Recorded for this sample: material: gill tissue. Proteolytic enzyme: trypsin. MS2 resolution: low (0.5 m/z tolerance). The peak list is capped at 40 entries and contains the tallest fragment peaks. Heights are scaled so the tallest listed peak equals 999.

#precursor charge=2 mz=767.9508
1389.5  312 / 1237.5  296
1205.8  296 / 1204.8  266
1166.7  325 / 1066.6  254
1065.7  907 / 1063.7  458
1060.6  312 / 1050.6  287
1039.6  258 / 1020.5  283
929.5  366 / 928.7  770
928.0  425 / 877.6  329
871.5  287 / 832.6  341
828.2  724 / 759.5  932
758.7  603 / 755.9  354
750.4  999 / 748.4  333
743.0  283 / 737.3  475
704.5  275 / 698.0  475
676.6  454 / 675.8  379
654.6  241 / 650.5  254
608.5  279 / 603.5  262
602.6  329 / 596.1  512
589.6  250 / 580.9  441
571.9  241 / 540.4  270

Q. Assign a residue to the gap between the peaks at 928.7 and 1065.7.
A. The spacing of 137.0 matches histidine (H), whose residue mass is 137.1.

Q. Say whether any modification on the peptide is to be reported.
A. No, there is none to report.

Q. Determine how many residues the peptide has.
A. 15 amino acid residues.

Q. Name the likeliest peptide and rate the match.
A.
* ALIATHGNELLALAK	confident

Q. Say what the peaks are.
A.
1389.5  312 unassigned / 1237.5  296 y12
1205.8  296 unassigned / 1204.8  266 b12
1166.7  325 y11 / 1066.6  254 y10 iso1
1065.7  907 y10 / 1063.7  458 unassigned
1060.6  312 unassigned / 1050.6  287 unassigned
1039.6  258 unassigned / 1020.5  283 b10
929.5  366 y9 iso1 / 928.7  770 y9
928.0  425 unassigned / 877.6  329 unassigned
871.5  287 y8 / 832.6  341 unassigned
828.2  724 unassigned / 759.5  932 unassigned
758.7  603 p-H2O²⁺ / 755.9  354 unassigned
750.4  999 unassigned / 748.4  333 unassigned
743.0  283 unassigned / 737.3  475 unassigned
704.5  275 unassigned / 698.0  475 unassigned
676.6  454 unassigned / 675.8  379 unassigned
654.6  241 unassigned / 650.5  254 unassigned
608.5  279 unassigned / 603.5  262 unassigned
602.6  329 unassigned / 596.1  512 unassigned
589.6  250 b6-H2O / 580.9  441 unassigned
571.9  241 unassigned / 540.4  270 unassigned

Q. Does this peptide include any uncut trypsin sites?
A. No site was missed.

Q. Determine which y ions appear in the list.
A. y8, y9, y10, y11 and y12.

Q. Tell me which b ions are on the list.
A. b10 and b12.